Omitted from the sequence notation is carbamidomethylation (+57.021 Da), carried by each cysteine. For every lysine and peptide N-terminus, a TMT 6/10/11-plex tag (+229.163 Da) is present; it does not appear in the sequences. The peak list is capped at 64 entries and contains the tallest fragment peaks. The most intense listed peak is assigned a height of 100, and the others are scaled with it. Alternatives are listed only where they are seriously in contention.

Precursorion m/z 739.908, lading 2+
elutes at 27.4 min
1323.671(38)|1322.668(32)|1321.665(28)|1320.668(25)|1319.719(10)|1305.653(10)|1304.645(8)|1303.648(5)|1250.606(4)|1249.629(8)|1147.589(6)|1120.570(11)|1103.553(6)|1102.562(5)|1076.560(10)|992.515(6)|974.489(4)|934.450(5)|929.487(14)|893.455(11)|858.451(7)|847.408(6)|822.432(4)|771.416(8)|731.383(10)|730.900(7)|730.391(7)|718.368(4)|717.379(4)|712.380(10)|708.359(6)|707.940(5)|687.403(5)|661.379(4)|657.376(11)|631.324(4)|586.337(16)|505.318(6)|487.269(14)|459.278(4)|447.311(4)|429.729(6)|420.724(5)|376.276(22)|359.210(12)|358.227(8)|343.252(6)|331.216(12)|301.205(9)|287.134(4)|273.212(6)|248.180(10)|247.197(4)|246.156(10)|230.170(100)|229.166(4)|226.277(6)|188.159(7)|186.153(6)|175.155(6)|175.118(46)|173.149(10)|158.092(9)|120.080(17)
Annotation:
230.17 cleaved tag
358.23 b1
376.28 y1
505.32 y2
586.34 b3
657.38 b4
730.90 precursor-18^2+
731.38 precursor-17^2+
822.43 y5
974.49 b7
1103.55 b8
Shortlist:
  QLDATTDEK	0.90
Modifications: only the fixed ones | Molecular formula: C57[13C]8H109N13[15N]2O23 | Theoretical neutral mass: 1477.8030 Da | Share of listed intensity explained: 27% | Bonds covered: 5 of 8 | Source protein: GRIP and coiled-coil domain-containing protein 2 (GCC2, Q8IWJ2) | Residues: 204-212 | Protein's organism: Homo sapiens | Measured neutral mass: 1477.801 Da

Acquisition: The biological source of the sample is Homo sapiens. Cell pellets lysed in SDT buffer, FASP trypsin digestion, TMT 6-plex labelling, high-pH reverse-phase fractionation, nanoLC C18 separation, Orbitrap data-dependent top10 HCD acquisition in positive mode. Proteins were subjected to digestion with trypsin. Spectra were acquired by HCD fragmentation; the instrument was Orbitrap Fusion.